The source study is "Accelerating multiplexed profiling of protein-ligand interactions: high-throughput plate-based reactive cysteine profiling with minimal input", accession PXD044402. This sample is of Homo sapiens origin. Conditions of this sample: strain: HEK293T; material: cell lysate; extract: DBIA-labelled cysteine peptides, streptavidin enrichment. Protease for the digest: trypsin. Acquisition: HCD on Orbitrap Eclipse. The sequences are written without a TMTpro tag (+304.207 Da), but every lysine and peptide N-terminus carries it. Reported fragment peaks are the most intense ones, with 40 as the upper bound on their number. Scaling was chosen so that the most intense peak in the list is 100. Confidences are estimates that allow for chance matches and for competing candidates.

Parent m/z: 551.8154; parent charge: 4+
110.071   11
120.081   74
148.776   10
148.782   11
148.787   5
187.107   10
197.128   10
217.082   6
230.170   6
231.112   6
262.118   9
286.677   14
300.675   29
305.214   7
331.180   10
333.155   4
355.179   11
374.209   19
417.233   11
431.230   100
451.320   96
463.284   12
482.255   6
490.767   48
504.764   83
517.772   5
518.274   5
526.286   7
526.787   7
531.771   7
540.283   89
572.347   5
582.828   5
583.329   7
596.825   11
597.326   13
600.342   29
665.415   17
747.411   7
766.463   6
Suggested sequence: GTHFNFAIVFTDVK
Confidence in the match: very high
Molecular formula: C92[13C]14H160N20[15N]4O26
Intensity explained: 76%
Cleavages seen: 10 of 13
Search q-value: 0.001
Protein match: Histone deacetylase complex subunit SAP18 (SAP18, O00422)
Location: 84-97
Taxon: Homo sapiens
Observed mass: 2203.232 Da
Order not shown by the fragments: G1-T2, V9-F10, D12-V13
Annotated peaks: 431.230 (b5++) | 451.320 (y1) | 540.283 (b7++) | 504.764 (b6++) | 120.081 (imm(F)) | 600.342 (b3) | 300.675 (b3++) | 374.209 (b4++) | 665.415 (y3) | 597.326 (b8++ isotope) | 463.284 (b2) | 596.825 (b8++) | 110.071 (imm(H)) | 262.118 (int. FN) | 747.411 (b4) | 305.214 (tag ion) | 531.771 (b7-NH3++) | 766.463 (y4) | 217.082 (int. TD) | 572.347 (a3) | 333.155 (int. NFA)